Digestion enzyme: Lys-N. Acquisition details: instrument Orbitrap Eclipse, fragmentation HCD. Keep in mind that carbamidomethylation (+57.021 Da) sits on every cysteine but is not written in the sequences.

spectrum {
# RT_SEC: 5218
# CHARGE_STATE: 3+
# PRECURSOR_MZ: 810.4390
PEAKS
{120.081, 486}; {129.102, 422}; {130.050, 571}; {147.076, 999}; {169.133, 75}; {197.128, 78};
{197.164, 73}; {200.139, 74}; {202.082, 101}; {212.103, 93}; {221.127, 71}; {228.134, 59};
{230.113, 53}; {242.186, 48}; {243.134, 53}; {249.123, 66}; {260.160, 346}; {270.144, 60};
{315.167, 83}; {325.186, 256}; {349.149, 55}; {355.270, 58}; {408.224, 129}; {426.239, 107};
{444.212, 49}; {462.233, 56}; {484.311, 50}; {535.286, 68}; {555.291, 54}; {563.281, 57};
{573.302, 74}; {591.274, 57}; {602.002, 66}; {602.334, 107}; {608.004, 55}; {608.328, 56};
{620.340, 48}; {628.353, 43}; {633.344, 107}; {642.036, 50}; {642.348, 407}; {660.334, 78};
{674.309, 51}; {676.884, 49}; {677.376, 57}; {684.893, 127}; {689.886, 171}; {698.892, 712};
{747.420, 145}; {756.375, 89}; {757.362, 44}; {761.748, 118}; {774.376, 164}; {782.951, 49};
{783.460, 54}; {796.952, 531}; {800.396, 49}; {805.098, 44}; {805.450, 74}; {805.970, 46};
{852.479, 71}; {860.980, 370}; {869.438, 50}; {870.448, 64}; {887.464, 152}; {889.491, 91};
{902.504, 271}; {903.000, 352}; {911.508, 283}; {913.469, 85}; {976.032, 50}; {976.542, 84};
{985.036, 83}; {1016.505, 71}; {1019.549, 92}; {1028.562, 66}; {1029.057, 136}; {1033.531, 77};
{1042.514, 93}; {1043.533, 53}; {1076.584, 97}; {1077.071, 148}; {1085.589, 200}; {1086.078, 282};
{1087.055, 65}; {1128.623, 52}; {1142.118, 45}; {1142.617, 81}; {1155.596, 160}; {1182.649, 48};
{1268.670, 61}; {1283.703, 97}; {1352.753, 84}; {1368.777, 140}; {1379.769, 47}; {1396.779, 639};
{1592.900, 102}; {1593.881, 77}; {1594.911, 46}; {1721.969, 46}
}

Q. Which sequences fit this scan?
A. KLLEGEENRITIPVQTFSNLQ (confidence 99%)

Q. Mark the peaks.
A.
m/z 120.081: immonium F
m/z 130.050: y1-NH3
m/z 147.076: y1
m/z 169.133: b3-H2O 2+
m/z 197.128: int. PV
m/z 200.139: int. VQ-CO
m/z 202.082: int. SN
m/z 212.103: int. QT-H2O
m/z 221.127: int. TF-CO
m/z 228.134: int. VQ
m/z 230.113: int. QT
m/z 242.186: b2
m/z 243.134: y2-NH3
m/z 249.123: int. TF
m/z 260.160: y2
m/z 315.167: int. SNL
m/z 325.186: int. PVQ
m/z 349.149: int. FSN
m/z 355.270: b3
m/z 444.212: y4-NH3
m/z 462.233: int. FSNL
m/z 484.311: b4
m/z 535.286: b9 2+
m/z 573.302: int. PVQTF
m/z 591.274: y5-NH3
m/z 633.344: b11-H2O 2+
m/z 642.348: b11 2+
m/z 660.334: int. PVQTFS
m/z 689.886: b12-H2O 2+
m/z 698.892: b12 2+
m/z 747.420: b13 2+
m/z 796.952: b14 2+
m/z 852.479: b15-NH3 2+
m/z 860.980: b15 2+
m/z 902.504: b16-H2O 2+
m/z 903.000: b16-NH3 2+
m/z 911.508: b16 2+
m/z 913.469: b8
m/z 976.032: b17-H2O 2+
m/z 976.542: b17-H2O 2+ isotope
m/z 985.036: b17 2+
m/z 1016.505: y9-NH3
m/z 1019.549: b18-H2O 2+
m/z 1028.562: b18 2+
m/z 1029.057: b18 2+ isotope
m/z 1033.531: y9
m/z 1076.584: b19-H2O 2+
m/z 1077.071: b19-NH3 2+
m/z 1085.589: b19 2+
m/z 1142.118: b20 2+
m/z 1142.617: b20 2+ isotope
m/z 1182.649: b10
m/z 1283.703: b11
m/z 1368.777: a12
m/z 1396.779: b12
m/z 1592.900: b14

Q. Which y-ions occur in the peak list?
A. y1, y2 and y9.